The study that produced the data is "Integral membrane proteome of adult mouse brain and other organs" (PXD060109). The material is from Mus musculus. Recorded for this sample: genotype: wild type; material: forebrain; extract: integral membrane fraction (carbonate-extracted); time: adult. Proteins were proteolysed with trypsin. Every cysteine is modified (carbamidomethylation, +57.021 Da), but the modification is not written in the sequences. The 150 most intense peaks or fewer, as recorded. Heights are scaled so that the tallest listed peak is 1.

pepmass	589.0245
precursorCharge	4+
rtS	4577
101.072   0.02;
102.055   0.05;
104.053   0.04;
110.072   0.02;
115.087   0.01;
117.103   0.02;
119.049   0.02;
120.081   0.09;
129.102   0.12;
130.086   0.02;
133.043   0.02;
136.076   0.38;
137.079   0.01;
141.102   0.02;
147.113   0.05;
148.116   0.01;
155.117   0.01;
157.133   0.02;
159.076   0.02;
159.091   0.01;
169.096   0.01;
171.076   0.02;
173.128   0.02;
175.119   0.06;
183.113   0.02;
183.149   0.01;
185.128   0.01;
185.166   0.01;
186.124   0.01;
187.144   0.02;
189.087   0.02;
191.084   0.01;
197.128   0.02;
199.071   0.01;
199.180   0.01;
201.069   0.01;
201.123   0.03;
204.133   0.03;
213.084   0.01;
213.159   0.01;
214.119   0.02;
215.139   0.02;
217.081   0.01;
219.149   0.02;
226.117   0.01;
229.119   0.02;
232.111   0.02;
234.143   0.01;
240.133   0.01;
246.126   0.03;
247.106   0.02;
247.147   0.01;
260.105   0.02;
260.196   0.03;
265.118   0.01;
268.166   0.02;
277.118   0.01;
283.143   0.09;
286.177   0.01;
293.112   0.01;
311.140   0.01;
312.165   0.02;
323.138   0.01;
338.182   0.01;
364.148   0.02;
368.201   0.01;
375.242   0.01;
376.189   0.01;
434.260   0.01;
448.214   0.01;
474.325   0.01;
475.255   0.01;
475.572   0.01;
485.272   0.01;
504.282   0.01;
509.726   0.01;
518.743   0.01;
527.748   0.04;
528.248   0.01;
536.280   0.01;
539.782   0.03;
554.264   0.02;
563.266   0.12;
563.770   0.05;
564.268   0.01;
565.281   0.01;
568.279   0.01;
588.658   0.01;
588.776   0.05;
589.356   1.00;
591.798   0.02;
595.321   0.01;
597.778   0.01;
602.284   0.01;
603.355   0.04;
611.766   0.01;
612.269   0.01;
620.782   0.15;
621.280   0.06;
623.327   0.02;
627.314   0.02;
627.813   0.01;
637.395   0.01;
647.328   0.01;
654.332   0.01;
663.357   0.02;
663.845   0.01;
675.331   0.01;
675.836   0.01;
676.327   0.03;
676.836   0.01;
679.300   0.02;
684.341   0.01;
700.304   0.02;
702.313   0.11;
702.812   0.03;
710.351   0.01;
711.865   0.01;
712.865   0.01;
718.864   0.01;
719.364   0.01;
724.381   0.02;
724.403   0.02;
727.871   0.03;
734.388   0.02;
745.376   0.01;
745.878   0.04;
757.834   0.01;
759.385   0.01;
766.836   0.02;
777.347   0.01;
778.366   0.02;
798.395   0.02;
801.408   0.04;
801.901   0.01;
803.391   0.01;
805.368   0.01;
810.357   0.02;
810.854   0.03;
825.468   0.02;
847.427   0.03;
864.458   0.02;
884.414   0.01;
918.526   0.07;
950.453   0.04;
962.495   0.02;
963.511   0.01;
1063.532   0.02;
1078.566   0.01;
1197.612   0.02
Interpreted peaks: 136.076 (imm. Y), 620.782 (y10++), 563.266 (y9++), 702.313 (y11++), 120.081 (imm. F), 175.119 (y1), 621.280 (y10++ M+1), 102.055 (imm. E), 563.770 (y9++ M+1), 603.355 (b5), 527.748 (y8++), 104.053 (imm. M), 950.453 (b8), 810.854 (y13++ M+1), 201.123 (int(VE-CO)), 702.812 (y11++ M+1), 810.357 (y13++), 312.165 (y4++), 219.149 (int(FV-CO)), 766.836 (y12++), 554.264 (y9-H2O++), 189.087 (int(SE-CO)), 623.327 (y4), 734.388 (b6), 101.072 (imm. Q), 229.119 (int(VE)), 376.189 (int(FVE)), 199.071 (int(SE-H2O)), 757.834 (y12-H2O++), 293.112 (int(EY)), 612.269 (y10-NH3++), 265.118 (int(EY-CO)), 217.081 (int(SE)), 375.242 (b3), 564.268 (y9++ M+2), 137.079 (imm. Y M+1), 518.743 (y8-H2O++), 528.248 (y8++ M+1), 504.282 (b4), 475.255 (int(FVEV)), 247.147 (int(FV)), 611.766 (y10-H2O++)
Possible peptides:
#1 KFVEVMSEYN(+0.98)ATQSDYRER	near certain
PTMs: deamidation on N10
Molecular formula: C101H153N27O36S
Error: -0.1 ppm
Matched intensity: 37%
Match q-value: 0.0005
Species: Mus musculus